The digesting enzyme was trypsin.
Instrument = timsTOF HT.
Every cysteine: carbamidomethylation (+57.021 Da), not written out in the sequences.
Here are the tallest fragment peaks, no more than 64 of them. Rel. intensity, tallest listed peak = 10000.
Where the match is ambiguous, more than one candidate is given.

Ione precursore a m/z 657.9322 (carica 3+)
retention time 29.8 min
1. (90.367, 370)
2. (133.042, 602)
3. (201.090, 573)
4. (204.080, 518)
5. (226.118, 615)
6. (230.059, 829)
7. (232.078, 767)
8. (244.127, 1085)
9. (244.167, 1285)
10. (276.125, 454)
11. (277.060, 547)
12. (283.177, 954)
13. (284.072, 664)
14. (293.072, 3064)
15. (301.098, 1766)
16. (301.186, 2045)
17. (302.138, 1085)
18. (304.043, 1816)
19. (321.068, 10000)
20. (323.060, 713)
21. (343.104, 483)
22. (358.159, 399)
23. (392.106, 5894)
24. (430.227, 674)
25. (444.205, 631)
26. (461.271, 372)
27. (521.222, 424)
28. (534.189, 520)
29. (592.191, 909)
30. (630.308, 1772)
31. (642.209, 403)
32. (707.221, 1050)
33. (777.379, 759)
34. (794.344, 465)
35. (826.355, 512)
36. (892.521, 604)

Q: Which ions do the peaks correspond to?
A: 244.167 (y2 +PK); 301.186 (y3 +G); 430.227 (y4 +E); 630.308 (y6 +AE); 777.379 (y7 +F); 826.355 (y15++); 321.068 (b2 +CC); 392.106 (b3 +A); 592.191 (b5 +AE); 707.221 (b6 +D); 283.177 (y3-H2O); 133.042 (a1); 293.072 (a2); 244.127 (int. DK)

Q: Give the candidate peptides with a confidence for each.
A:
* CCAAEDKEACFAEEGPK [99%]

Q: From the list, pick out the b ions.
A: b2, b3, b5 and b6.

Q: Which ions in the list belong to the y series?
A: y2, y3, y4, y6, y7 and y15.

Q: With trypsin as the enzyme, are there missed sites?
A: 1, C-terminal to K7.

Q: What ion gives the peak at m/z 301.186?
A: m/z 301.186 is y3: the last 3 residues (GPK), charge 1+.